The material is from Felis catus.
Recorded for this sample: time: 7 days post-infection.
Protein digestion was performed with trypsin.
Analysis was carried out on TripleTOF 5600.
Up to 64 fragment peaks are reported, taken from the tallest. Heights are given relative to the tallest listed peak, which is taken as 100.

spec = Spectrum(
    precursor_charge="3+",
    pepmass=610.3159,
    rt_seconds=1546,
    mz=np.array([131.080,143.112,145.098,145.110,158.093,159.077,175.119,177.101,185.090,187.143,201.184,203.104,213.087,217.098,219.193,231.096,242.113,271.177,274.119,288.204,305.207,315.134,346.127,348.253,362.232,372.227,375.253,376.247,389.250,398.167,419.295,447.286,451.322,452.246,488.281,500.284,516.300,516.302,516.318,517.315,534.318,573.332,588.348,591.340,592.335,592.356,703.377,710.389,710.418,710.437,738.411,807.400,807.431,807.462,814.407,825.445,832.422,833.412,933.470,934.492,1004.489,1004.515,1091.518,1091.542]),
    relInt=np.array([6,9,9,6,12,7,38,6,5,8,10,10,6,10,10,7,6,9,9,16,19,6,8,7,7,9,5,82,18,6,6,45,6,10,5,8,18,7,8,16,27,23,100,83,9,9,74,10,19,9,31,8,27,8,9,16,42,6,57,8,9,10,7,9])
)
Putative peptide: [+304.2054]-AASGFSATEDAQTLR, probability 0.99
Chemical formula: C70[13C]7H125N22[15N]O28; Mass error: -0.6 ppm; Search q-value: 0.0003; Taxon: Felis catus; Measured neutral mass: 1827.926 Da
Fragment annotation: 131.080: int. AS-CO, 158.093: y1-NH3, 159.077: int. AS, 175.119: y1, 203.104: int. TE-CO, 213.087: int. TE-H2O, 231.096: int. TE, 271.177: y2-NH3, 288.204: y2, 315.134: int. DAQ, 346.127: int. TED, 348.253: a1, 372.227: y3-NH3, 376.247: b1, 389.250: y3, 419.295: a2, 447.286: b2, 500.284: y4-NH3, 516.302: b3-H2O, 517.315: y4, 534.318: b3, 573.332: b4-H2O, 588.348: y5, 591.340: b4, 703.377: y6, 710.418: a5, 738.411: b5, 807.431: b6-H2O, 814.407: y7-H2O, 825.445: b6, 832.422: y7, 933.470: y8, 1004.489: y9, 1091.542: y10